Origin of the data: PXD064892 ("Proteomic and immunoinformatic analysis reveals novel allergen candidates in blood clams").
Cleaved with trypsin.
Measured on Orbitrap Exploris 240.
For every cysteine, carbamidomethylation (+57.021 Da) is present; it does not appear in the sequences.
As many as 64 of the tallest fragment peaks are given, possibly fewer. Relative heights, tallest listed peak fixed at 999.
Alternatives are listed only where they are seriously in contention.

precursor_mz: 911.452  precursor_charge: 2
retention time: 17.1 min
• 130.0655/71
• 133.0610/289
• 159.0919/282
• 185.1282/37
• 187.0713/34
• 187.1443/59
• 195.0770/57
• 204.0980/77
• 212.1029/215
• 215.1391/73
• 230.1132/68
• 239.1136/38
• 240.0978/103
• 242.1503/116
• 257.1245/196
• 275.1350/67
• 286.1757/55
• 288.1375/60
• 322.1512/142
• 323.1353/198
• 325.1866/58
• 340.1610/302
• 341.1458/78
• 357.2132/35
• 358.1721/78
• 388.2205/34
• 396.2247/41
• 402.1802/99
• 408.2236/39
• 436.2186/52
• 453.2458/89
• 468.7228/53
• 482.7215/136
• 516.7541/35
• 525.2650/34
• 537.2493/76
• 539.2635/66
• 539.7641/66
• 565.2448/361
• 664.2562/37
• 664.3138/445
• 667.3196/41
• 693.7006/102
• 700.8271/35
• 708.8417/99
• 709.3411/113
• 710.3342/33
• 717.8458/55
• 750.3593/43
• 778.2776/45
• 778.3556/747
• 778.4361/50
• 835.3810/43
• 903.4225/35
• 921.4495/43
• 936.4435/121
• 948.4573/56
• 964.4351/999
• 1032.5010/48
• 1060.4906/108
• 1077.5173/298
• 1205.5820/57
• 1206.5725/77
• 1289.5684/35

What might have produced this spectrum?
1) (+28.03)-VCNYVNWIQQTIAAN (confidence 90%)

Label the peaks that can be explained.
- y1+, 133.0610
- y2+, 204.0980
- y3+, 275.1350
- y4+, 388.2205
- b2+, 288.1375
- b3+, 402.1802
- b4+, 565.2448
- b5+, 664.3138
- b6+, 778.3556
- b7+, 964.4351
- b8+, 1077.5173
- b9+, 1205.5820
- y2-NH3+, 187.0713
- y3-H2O+, 257.1245
- b8-NH3+, 1060.4906
- a4+, 537.2493
- a6+, 750.3593
- a7+, 936.4435
- int IA, 185.1282
- int TI-CO, 187.1443
- int QT-H2O, 212.1029
- int TI, 215.1391
- int QT, 230.1132
- int IQ, 242.1503
- int TIA, 286.1757
- int QQT-H2O, 340.1610
- int TIAA, 357.2132
- int QQT, 358.1721
- Imm-W, 159.0919

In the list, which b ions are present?
b2, b3, b4, b5, b6, b7, b8 and b9.

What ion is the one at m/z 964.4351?
At m/z 964.4351: b7+, corresponding to the first 7 residues (VCNYVNW), charge 1+.